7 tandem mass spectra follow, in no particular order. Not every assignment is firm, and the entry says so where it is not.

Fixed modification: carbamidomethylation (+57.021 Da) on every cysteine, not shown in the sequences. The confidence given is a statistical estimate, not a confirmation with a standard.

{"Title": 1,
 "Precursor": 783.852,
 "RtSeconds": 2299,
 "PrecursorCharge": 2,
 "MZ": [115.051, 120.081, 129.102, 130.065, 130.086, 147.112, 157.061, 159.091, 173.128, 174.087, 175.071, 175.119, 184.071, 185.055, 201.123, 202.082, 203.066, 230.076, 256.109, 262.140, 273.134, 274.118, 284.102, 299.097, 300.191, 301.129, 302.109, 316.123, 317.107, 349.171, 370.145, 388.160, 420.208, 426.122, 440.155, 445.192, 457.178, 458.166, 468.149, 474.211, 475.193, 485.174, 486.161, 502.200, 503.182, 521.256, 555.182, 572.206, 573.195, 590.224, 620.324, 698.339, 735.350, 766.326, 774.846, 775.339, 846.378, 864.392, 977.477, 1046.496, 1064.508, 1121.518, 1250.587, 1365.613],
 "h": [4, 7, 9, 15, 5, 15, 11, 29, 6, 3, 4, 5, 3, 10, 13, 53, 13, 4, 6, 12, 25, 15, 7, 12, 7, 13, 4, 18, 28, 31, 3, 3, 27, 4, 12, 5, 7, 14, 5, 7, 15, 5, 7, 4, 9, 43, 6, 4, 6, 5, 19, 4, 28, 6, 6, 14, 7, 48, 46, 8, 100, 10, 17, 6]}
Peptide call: SNN[Deamidated]WSLEDVTASDK (95%)
Observed mass: 1565.689 Da
Ions assigned:
  147.112 y1
  262.140 y2
  349.171 y3
  420.208 y4
  521.256 y5
  620.324 y6
  735.350 y7
  864.392 y8
  977.477 y9
  1064.508 y10
  1250.587 y11
  1365.613 y12
  202.082 b2
  317.107 b3
  590.224 b5
  129.102 y1-H2O
  130.086 y1-NH3
  846.378 y8-H2O
  1046.496 y10-H2O
  184.071 b2-H2O
  185.055 b2-NH3
  299.097 b3-H2O
  485.174 b4-H2O
  486.161 b4-NH3
  572.206 b5-H2O
  573.195 b5-NH3
  174.087 a2
  774.846 precursor-H2O++
  775.339 precursor-NH3++
  173.128 int SL-CO
  175.071 int SD-CO
  201.123 int SL
  203.066 int SD
  230.076 int NN[Deamidated]
  256.109 int WS-H2O
  274.118 int WS
  445.192 int SLED
  159.091 imm. W

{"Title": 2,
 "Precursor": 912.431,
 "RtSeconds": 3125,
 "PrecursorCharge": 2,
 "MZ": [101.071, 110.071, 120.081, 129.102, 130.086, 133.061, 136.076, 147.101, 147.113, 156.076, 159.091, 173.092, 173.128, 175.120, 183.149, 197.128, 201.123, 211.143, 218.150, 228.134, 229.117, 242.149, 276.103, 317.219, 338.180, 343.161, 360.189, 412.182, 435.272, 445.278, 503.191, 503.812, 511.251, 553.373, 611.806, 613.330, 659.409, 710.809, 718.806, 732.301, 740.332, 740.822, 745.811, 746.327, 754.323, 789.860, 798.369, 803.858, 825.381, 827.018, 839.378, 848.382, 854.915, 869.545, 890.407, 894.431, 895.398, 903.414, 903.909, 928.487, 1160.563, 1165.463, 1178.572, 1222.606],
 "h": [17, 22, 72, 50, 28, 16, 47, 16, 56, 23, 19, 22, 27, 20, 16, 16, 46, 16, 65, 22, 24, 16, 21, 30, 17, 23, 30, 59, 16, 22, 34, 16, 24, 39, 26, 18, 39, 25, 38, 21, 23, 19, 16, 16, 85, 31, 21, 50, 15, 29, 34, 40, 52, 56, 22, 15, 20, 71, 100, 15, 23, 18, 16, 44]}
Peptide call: DLNCVPEIADTLGAVAK, carrying a calcium ion in place of two protons (+37.947 Da) at an undetermined site (90%)
Observed mass: 1822.847 Da
Ions assigned:
  147.113 y1
  218.150 y2
  317.219 y3
  445.278 y5
  659.409 y7
  1222.606 y12
  611.806 y12++
  798.369 y15++
  854.915 y16++
  229.117 b2
  343.161 b3
  503.191 b4
  1165.463 b10
  129.102 y1-H2O
  130.086 y1-NH3
  789.860 y15-NH3++
  201.123 a2
  903.414 precursor-H2O++
  903.909 precursor-NH3++
  228.134 int GAV
  242.149 int LGA

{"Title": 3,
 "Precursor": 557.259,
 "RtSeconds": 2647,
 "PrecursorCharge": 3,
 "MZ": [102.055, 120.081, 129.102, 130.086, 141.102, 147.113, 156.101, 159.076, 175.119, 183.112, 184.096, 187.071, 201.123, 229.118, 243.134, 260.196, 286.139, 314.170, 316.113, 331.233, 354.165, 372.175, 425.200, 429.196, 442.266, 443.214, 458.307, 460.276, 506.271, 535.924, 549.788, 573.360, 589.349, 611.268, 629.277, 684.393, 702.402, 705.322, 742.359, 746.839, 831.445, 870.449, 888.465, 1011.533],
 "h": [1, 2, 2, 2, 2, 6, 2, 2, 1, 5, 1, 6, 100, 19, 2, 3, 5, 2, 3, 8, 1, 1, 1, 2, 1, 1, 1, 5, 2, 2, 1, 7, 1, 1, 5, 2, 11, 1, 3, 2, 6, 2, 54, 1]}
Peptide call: IM[Oxidation]GIPEEEQMGLLR, carrying a calcium ion in place of two protons (+37.947 Da) at an undetermined site (40%) or GRDEVTEEYMELAK (10%) or anything else (50%)
Another sequence also explains some of the peaks.
Observed mass: 1668.755 Da
Ions assigned, taking the likeliest candidate:
  175.119 y1
  458.307 y4
  589.349 y5
  705.322 y12++
  611.268 y10-H2O++
  535.924 precursor-CH4SO+++
  102.055 imm. E

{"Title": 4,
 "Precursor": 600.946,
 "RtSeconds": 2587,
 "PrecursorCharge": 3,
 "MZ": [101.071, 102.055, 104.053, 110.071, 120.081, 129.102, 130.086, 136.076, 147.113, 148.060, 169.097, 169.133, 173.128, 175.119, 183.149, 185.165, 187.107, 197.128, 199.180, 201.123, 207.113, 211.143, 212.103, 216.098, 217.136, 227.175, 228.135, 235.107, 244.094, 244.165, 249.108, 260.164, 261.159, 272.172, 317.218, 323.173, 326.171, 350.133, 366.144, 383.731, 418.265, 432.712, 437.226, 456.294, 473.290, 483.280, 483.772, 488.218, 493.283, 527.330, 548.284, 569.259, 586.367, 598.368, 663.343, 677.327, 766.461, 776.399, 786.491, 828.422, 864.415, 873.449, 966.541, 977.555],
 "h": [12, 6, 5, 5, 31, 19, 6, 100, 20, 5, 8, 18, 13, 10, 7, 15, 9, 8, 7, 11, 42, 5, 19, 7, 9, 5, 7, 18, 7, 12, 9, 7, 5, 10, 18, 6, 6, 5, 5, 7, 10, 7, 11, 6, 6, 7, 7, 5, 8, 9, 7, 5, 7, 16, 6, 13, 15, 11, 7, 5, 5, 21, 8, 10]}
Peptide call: IMQDYNYPVEWQSK (90%)
Observed mass: 1799.816 Da
Ions assigned:
  147.113 y1
  548.284 y4
  677.327 y5
  776.399 y6
  873.449 y7
  437.226 y7++
  488.218 b4
  129.102 y1-H2O
  130.086 y1-NH3
  217.136 a2
  326.171 int PVE
  101.071 imm. Q
  102.055 imm. E
  104.053 imm. M
  136.076 imm. Y

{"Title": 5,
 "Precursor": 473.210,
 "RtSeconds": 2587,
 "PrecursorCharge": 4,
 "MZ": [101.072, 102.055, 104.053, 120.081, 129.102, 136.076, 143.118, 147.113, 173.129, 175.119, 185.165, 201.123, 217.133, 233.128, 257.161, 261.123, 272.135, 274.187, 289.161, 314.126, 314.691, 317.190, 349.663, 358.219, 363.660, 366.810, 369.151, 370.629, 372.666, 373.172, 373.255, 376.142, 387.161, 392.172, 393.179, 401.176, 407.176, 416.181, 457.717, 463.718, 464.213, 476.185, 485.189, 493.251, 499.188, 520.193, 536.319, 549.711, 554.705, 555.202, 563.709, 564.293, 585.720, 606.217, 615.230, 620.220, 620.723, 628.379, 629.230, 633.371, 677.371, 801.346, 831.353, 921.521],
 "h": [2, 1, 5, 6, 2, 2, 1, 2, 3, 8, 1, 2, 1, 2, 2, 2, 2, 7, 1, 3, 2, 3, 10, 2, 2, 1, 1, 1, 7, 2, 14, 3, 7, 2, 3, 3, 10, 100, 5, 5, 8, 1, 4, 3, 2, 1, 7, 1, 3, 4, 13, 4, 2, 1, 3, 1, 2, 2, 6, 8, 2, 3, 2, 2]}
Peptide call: DRDPEAQFEMPYVVR with a calcium ion in place of two protons (+37.947 Da); the site is not settled (90%)
Observed mass: 1888.811 Da
Ions assigned:
  175.119 y1
  274.187 y2
  373.255 y3
  536.319 y4
  633.371 y5
  317.190 y5++
  272.135 b2
  387.161 b3
  499.188 b8++
  563.709 b9++
  629.230 b10++
  257.161 y2-NH3
  369.151 b3-H2O
  554.705 b9-H2O++
  620.220 b10-H2O++
  101.072 imm. Q
  102.055 imm. E
  104.053 imm. M
  120.081 imm. F
  136.076 imm. Y
  555.202 b9-H2O++ iso1
  620.723 b10-H2O++ iso1

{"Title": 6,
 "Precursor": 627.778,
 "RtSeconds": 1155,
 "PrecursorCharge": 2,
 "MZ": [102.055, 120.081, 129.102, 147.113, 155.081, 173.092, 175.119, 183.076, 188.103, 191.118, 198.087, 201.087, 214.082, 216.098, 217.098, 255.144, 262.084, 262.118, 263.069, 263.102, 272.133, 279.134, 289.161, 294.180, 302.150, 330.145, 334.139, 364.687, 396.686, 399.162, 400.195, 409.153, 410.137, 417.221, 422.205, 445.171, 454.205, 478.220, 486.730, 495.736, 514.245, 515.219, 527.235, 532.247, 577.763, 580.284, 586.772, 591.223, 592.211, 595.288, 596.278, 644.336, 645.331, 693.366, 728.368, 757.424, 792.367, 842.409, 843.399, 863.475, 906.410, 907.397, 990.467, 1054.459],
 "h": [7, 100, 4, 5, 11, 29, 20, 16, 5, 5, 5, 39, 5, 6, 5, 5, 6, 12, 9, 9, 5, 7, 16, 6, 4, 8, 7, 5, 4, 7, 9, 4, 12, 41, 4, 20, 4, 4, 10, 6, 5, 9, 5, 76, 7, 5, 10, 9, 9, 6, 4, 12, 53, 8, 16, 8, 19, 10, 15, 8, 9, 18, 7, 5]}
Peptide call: EAFN[Deamidated]M[Oxidation]IDQNR (98%)
Observed mass: 1253.541 Da
Ions assigned:
  175.119 y1
  289.161 y2
  417.221 y3
  532.247 y4
  645.331 y5
  792.367 y6
  396.686 y6++
  907.397 y7
  1054.459 y8
  201.087 b2
  272.133 y2-NH3
  400.195 y3-NH3
  515.219 y4-NH3
  728.368 y6-CH4SO
  364.687 y6-CH4SO++
  843.399 y7-CH4SO
  990.467 y8-CH4SO
  183.076 b2-H2O
  330.145 b3-H2O
  445.171 b4-H2O
  592.211 b5-H2O
  102.055 a1
  173.092 a2
  263.069 int N[Deamidated]M[Oxidation]
  263.102 int FN[Deamidated]
  334.139 int AFN[Deamidated]
  410.137 int FN[Deamidated]M[Oxidation]
  120.081 imm. F

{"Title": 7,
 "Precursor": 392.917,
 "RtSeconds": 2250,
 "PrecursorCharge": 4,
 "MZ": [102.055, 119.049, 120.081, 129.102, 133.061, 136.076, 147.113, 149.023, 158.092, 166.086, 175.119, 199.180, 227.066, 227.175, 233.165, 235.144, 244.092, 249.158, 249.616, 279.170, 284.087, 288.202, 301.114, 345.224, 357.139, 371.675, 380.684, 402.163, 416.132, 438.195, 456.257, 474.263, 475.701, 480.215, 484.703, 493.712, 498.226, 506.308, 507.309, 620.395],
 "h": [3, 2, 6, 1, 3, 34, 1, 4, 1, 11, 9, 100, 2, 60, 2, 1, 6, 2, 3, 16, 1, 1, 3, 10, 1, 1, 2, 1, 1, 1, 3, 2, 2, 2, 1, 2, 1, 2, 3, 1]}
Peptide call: DQGTYEDYVEGLR + an aluminium ion in place of three protons (+23.958 Da) (site open) (90%)
Observed mass: 1567.639 Da
Ions assigned:
  175.119 y1
  288.202 y2
  345.224 y3
  498.226 y4
  249.616 y4++
  380.684 y6++
  438.195 y7++
  244.092 b2
  301.114 b3
  402.163 b4
  158.092 y1-NH3
  480.215 y4-H2O
  371.675 y6-H2O++
  493.712 y8-H2O++
  227.066 b2-NH3
  284.087 b3-NH3
  102.055 imm. E
  136.076 imm. Y

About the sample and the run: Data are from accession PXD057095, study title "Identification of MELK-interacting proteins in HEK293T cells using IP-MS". The sample analysed here came from Homo sapiens. The study looks for actin-binding proteins that interact with the kinase MELK, which supports coronavirus infection by stabilising the actin cytoskeleton. HEK293T cells were transfected with FLAG-tagged MELK or an empty vector, and anti-FLAG co-immunoprecipitates were identified by mass spectrometry. Recorded for this sample: strain: HEK293T; material: cell lysate; extract: anti-FLAG immunoprecipitate, 3×FLAG peptide eluate; time: 48 h after transfection. Proteins were subjected to digestion with trypsin. Setup: Q Exactive HF, HCD.